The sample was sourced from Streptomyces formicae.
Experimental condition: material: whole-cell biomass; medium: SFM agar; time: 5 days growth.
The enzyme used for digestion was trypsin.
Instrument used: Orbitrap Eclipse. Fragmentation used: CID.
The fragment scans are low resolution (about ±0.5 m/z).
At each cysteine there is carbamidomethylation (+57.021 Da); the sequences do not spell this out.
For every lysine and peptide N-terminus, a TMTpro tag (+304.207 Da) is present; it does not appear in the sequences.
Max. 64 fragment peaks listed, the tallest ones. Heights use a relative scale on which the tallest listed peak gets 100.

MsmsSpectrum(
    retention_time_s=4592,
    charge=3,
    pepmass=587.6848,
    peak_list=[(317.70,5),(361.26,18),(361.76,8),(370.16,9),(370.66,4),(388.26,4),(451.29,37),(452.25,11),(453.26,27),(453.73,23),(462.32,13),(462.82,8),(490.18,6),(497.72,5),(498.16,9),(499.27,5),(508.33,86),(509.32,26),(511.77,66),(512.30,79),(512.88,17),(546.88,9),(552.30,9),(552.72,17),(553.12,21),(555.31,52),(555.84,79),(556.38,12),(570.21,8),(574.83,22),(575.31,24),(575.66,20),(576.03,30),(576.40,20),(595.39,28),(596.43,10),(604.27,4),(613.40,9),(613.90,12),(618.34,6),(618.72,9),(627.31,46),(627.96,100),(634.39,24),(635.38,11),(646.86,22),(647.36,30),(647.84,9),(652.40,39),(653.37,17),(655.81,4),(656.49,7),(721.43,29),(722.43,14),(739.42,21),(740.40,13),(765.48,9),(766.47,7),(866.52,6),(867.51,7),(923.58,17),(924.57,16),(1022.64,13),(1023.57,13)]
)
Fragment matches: 451.29 is y1, 508.33 is y2, 595.39 is y3, 652.40 is y4, 739.42 is y5, 765.48 is b4, 866.52 is b5, 923.58 is b6, 462.32 is b6^2, 1022.64 is b7, 512.30 is b7^2, 555.31 is b8^2, 627.31 is b10^2, 655.81 is b11^2, 634.39 is y4-18, 721.43 is y5-18, 453.26 is b6-18^2, 574.83 is b9-18^2, 646.86 is b11-18^2, 452.25 is y1 iso1, 509.32 is y2 iso1, 596.43 is y3 iso1, 653.37 is y4 iso1
Ranking:
* LTVFTGVSGSGK | 99%
Modified residues: only the fixed ones | Formula: C67[13C]14H135N15[15N]4O23 | Theoretical neutral mass: 1760.0329 Da | Share of listed intensity explained: 48% | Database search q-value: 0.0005